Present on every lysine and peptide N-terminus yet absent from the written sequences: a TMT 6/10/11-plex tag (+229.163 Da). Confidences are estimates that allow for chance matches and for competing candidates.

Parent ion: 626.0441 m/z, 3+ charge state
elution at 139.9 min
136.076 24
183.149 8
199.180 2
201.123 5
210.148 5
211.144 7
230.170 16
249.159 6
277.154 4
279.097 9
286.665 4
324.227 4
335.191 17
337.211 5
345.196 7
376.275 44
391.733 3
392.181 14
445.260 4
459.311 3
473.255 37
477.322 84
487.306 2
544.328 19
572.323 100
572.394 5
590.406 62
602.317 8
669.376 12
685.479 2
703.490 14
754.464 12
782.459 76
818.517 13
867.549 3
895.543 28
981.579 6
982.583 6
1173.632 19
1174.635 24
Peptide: DQVPILYDILTK
Assignment confidence: confident
Mods: only the fixed ones
Matched intensity: 94%
Bond coverage: 11 of 11
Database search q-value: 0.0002
Taxon: Drosophila melanogaster
Explained peaks:
376.275  y1
477.322  y2
590.406  y3
703.490  y4
818.517  y5
981.579  y6
345.196  b1
473.255  b2
572.323  b3
669.376  b4
782.459  b5
895.543  b6
1173.632  b8
459.311  y2-H2O
572.394  y3-H2O
685.479  y4-H2O
445.260  a2
544.328  a3
754.464  a5
867.549  a6
183.149  internal PI-CO
211.144  internal PI
249.159  internal LY-CO
277.154  internal LY
279.097  internal YD
324.227  internal PIL
392.181  internal LYD
602.317  internal PILYD
136.076  imm Y
230.170  whole tag
982.583  y6 iso1
1174.635  b8 iso1

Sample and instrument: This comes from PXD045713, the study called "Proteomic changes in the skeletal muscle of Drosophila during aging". Source species: Drosophila melanogaster. The sample: run type: fraction series; strain: w1118; material: thorax (skeletal muscle), male; mixed conditions: age 1 week and 8 weeks; fraction: 1. Protein cleavage by trypsin. Instrument used: Orbitrap Fusion. Fragmentation used: HCD.